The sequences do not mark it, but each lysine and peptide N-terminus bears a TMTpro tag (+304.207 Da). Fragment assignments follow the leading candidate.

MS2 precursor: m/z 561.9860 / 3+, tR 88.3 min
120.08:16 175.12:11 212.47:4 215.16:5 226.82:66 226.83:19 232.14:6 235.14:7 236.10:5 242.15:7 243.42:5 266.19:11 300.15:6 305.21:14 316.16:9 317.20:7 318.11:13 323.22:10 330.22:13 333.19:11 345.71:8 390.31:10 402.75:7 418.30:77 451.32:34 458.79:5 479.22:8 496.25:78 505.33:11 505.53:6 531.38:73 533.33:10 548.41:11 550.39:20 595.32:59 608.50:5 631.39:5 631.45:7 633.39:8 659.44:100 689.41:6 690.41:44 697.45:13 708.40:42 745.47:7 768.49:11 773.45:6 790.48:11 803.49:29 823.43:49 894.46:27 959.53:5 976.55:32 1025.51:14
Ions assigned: 175.12: y(1) | 232.14: y(2) | 242.15: internal LQ | 300.15: internal ADL | 305.21: intact tag | 316.16: y(3)-NH3 | 318.11: internal MAD | 333.19: y(3) | 390.31: a(1) | 418.30: b(1) | 479.22: y(4)-NH3 | 496.25: y(4) | 531.38: b(2) | 595.32: y(5) | 631.45: a(3) | 659.44: b(3) | 708.40: y(6) | 773.45: b(4)-NH3 | 790.48: b(4) | 823.43: y(7) | 894.46: y(8) | 976.55: b(6) | 1025.51: y(9)
Candidate: LLQMADLVYTGR [99%]
Modifications: only the fixed ones
Matched intensity: 62%
Cleavages seen: 11 of 11
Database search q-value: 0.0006
Observed mass: 1682.936 Da

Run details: Peptides were produced with trypsin as the protease. The peptides were measured on Orbitrap Fusion Lumos.